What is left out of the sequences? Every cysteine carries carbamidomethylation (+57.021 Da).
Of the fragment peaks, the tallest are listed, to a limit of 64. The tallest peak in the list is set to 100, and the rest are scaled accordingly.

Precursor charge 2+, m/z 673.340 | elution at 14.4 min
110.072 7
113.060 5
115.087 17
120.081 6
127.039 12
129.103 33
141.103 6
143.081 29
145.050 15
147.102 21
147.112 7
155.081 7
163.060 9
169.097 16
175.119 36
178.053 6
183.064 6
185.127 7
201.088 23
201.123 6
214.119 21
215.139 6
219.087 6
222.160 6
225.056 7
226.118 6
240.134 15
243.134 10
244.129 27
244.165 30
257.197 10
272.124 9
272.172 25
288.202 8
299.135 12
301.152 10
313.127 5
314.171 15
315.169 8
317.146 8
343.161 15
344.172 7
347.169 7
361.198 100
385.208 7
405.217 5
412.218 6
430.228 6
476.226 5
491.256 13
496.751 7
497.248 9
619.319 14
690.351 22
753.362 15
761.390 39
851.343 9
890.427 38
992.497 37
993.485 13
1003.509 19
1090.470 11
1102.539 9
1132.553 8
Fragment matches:
115.09: a2
143.08: b2
175.12: y1
214.12: b3
272.12: internal-AAE
299.14: internal-QST-H2O
314.17: internal-AEL
317.15: internal-QST
343.16: b4
385.21: internal-AAEL
491.26: y4
619.32: y5
690.35: y6
761.39: y7
890.43: y8
1003.51: y9
1132.55: y10
Top candidate: AAAELEAAQSTQR - secure
Modified residues: none
Explained intensity: 34%
Bond coverage: 9 of 12
Protein: Uncharacterized protein (CHLRE_03g159000v5, A0A2K3DW89)
Neutral mass: 1344.665 Da

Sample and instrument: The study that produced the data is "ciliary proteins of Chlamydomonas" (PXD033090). Source species: Chlamydomonas reinhardtii. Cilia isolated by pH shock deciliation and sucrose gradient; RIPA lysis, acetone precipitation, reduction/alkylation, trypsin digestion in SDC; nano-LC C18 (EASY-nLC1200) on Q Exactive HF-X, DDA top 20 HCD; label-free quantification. The sample: strain: 21gr (CC-1690, mt+); genotype: wild type; material: cilia. The peptides come from proteins digested with trypsin. Peptide fragmentation: HCD.